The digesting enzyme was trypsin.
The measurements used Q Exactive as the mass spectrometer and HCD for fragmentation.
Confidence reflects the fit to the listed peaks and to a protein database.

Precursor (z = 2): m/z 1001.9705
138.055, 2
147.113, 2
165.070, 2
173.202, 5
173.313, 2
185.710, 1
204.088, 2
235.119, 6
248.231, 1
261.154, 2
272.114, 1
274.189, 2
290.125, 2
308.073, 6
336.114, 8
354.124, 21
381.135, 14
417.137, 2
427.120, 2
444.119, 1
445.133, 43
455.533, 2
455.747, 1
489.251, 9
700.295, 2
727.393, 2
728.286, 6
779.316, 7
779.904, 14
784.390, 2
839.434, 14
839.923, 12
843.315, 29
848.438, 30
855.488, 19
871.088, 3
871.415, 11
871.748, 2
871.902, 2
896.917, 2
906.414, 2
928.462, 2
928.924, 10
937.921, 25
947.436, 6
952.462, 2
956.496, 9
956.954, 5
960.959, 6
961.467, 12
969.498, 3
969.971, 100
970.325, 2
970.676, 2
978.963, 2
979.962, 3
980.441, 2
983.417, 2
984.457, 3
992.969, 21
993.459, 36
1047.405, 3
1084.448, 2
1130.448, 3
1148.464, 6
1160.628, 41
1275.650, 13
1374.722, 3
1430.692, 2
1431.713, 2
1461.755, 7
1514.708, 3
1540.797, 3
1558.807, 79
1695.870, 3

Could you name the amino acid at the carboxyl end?
Lysine [K].

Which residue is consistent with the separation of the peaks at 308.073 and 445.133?
Subtraction gives 137.060, which matches the residue mass of histidine (H) (137.059).

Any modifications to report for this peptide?
Yes, the peptide carries oxidation on M1 and carbamidomethylation on C2.

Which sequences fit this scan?
- M[Oxidation]C[Carbamidomethyl]HPSVDGFTPRLPMNK: 99%

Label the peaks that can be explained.
m/z 969.971: parent-CH4SO++
m/z 1558.807: y14
m/z 445.133: b3
m/z 1160.628: y10
m/z 993.459: parent-NH3++
m/z 848.438: y15++
m/z 843.315: b7
m/z 992.969: parent-H2O++
m/z 855.488: y7
m/z 839.434: y15-H2O++
m/z 381.135: b3-CH4SO
m/z 779.904: y14++
m/z 1275.650: y11
m/z 839.923: y15-NH3++
m/z 928.924: b16++
m/z 489.251: y4
m/z 779.316: b7-CH4SO
m/z 1461.755: y13
m/z 1148.464: b10
m/z 308.073: b2
m/z 235.119: int HP
m/z 728.286: b6
m/z 1695.870: y15
m/z 1374.722: y12
m/z 1540.797: y14-H2O
m/z 1130.448: b10-H2O
m/z 1047.405: b9
m/z 1514.708: b13
m/z 871.902: b15++
m/z 700.295: a6
m/z 928.462: y16++
m/z 427.120: b3-H2O
m/z 261.154: y2
m/z 1084.448: b10-CH4SO
m/z 417.137: a3
m/z 147.113: y1

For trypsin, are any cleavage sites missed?
1 altogether: after R12.

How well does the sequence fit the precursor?
The m/z should be 1001.9684 in theory, so the error is +2.1 ppm.

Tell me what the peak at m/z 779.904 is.
m/z 779.904 is y14++: the last 14 residues (PSVDGFTPRLPMNK), charge 2+.